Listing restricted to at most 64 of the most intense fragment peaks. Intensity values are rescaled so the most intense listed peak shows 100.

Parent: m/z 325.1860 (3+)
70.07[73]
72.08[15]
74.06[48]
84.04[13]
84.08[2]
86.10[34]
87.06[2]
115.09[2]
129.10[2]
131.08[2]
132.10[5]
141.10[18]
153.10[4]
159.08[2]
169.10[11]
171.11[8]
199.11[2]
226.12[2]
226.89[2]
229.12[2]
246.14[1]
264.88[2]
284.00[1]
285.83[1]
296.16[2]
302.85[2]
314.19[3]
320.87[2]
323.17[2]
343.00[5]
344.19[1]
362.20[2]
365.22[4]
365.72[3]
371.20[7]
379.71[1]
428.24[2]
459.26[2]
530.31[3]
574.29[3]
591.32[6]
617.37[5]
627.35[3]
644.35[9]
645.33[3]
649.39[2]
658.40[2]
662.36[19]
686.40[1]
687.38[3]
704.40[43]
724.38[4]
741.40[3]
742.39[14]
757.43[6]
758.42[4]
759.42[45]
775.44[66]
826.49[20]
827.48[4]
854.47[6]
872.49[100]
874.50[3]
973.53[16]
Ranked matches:
* TPASSRKNL, highly likely
Modified residues: none | Chemical formula: C40H72N14O14 | Error: +1.0 ppm | Cleavages seen: 6 of 8 | Measured neutral mass: 972.536 Da | Order not fixed by the main ion series: S5-K7
Labelled peaks: y8 (872.49) | P immonium (70.07) | y7 (775.44) | a1 (74.06) | y6 (704.40) | L/I immonium (86.10) | int(PA-CO) (141.10) | int(PA) (169.10) | a2 (171.11) | y7-H2O (757.43) | y1 (132.10) | y5 (617.37) | y7-NH3 (758.42) | y6-NH3 (687.38) | int(PASSRK) (627.35) | b2 (199.11) | N immonium (87.06) | y8-NH3++ (428.24) | int(AS) (159.08) | int(SSRK) (459.26) | K-NH3 immonium (84.08) | int(AS-CO) (131.08) | y2-NH3 (229.12) | y7-NH3++ (379.71) | y6-H2O (686.40) | y2 (246.14) | y6-NH3++ (344.19)

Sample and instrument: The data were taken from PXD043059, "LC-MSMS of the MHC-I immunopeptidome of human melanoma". Derived from Homo sapiens. Conditions of this sample: extract: MHC class I immunoprecipitated peptides. The peptides under study were measured in the absence of a protease digestion step. Analysis was carried out on orbitrap.